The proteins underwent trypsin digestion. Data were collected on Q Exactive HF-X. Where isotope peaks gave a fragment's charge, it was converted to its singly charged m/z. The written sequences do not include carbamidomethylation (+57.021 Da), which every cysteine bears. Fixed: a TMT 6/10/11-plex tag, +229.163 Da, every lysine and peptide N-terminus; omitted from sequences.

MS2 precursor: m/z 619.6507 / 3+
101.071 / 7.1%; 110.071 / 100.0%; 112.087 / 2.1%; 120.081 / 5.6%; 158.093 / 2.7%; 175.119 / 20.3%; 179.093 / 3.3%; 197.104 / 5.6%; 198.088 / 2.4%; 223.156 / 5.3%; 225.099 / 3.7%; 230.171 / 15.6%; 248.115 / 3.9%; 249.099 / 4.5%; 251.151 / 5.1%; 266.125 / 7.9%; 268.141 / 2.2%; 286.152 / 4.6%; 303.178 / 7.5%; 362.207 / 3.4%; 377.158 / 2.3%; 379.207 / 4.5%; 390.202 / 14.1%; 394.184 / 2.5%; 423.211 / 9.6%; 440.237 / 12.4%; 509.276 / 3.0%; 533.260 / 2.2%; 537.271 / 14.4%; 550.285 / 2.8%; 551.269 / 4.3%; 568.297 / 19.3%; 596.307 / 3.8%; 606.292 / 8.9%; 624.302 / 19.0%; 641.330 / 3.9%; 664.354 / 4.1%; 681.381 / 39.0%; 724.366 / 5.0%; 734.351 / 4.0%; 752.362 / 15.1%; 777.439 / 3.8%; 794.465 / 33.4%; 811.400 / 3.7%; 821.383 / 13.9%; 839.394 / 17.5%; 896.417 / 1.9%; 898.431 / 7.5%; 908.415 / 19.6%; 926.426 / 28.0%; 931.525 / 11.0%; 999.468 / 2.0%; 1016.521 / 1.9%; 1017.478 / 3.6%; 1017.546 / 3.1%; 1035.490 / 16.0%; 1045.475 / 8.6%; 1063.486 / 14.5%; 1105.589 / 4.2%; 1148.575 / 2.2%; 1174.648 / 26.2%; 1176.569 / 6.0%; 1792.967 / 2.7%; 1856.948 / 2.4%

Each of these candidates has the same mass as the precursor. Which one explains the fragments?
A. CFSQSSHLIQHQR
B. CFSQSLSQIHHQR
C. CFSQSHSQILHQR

Selected: A, CFSQSSHLIQHQR. b and y ions matched to peaks: 16 for A, 9 for B and 11 for C.

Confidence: 99%
Fragment annotation:
101.071 → imm(Q)
110.071 → imm(H)
112.087 → imm(R-NH3)
120.081 → imm(F)
158.093 → y1-NH3
175.119 → y1
197.104 → internal-SH-CO
223.156 → internal-HL-CO
225.099 → internal-SH
230.171 → intact tag
251.151 → internal-HL
266.125 → internal-QH
286.152 → y2-NH3
303.178 → y2
362.207 → a1
379.207 → internal-IQH
390.202 → b1
394.184 → internal-QHQ
423.211 → y3-NH3
440.237 → y3
509.276 → a2
537.271 → b2
550.285 → y4-H2O
551.269 → y4-NH3
568.297 → y4
596.307 → a3
606.292 → b3-H2O
624.302 → b3
664.354 → y5-NH3
681.381 → y5
724.366 → a4
734.351 → b4-H2O
752.362 → b4
777.439 → y6-NH3
794.465 → y6
811.400 → a5
821.383 → b5-H2O
839.394 → b5
898.431 → a6
908.415 → b6-H2O
926.426 → b6
931.525 → y7
1035.490 → a7
1045.475 → b7-H2O
1063.486 → b7
1105.589 → y9
1148.575 → a8
1176.569 → b8
1856.948 → p